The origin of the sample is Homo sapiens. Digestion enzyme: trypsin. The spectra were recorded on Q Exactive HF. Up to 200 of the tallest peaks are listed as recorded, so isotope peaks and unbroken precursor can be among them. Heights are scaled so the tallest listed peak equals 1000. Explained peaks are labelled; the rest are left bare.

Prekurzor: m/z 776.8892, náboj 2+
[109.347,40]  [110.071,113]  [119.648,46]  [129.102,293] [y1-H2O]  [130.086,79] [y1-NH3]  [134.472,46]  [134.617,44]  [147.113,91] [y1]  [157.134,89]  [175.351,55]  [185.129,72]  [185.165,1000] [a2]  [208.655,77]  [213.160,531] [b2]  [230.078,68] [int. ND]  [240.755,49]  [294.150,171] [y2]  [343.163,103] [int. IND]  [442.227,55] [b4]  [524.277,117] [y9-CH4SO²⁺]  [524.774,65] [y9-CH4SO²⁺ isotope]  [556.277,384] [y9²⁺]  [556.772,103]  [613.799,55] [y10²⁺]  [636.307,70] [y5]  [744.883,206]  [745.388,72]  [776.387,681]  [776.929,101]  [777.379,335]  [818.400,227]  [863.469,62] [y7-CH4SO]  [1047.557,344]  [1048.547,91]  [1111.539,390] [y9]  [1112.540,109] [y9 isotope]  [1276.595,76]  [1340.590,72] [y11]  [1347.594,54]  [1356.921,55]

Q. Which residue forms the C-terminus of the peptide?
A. K, lysine.

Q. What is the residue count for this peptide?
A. The peptide is 13 residues long.

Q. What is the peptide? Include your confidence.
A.
1. VINDPSYKENVM(ox)K (prob. 99%)

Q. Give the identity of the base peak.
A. The peak at m/z 185.165 is the ion a2, which here means the first 2 residues (VI), charge 1+, minus CO.

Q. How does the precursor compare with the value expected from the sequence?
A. The calculated m/z comes out at 776.8874, for an error of +2.3 ppm.